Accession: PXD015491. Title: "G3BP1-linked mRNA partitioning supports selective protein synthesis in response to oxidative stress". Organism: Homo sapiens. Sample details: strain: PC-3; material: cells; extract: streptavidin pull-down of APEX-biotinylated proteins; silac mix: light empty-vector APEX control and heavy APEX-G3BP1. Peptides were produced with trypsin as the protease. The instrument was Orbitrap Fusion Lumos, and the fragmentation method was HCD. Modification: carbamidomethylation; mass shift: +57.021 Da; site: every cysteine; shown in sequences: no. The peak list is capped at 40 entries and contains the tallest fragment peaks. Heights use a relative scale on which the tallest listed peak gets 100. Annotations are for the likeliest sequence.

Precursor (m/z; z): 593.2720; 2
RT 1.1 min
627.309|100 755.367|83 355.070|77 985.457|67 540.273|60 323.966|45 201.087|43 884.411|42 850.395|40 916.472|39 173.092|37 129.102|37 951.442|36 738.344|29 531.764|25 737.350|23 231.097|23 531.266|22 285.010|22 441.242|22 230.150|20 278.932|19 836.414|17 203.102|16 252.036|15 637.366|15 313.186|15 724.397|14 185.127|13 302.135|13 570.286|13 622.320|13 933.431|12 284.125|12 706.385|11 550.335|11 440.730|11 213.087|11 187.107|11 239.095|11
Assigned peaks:
| m/z | ion |
|---|---|
| 185.13 | y1 |
| 313.19 | y2 |
| 441.24 | y3 |
| 570.29 | y4 |
| 627.31 | y5 |
| 755.37 | y6 |
| 884.41 | y7 |
| 985.46 | y8 |
| 201.09 | b2 |
| 302.14 | b3 |
| 737.35 | y6-H2O |
| 738.34 | y6-NH3 |
| 284.13 | b3-H2O |
| 173.09 | a2 |
| 203.10 | int(ET-CO) |
| 213.09 | int(ET-H2O) |
| 231.10 | int(ET) |
Potential peptides:
- AETEQGEQQR[Label:13C(6)15N(4)] [0.99]
Modified residues: a heavy SILAC label on R10 | Chemical formula: C39[13C]6H74N12[15N]4O21 | Precursor mass error: -0.2 ppm | Share of listed intensity explained: 49% | Bonds covered: 8 of 9 | Measured neutral mass: 1184.529 Da | Order taken from the database: A1-E2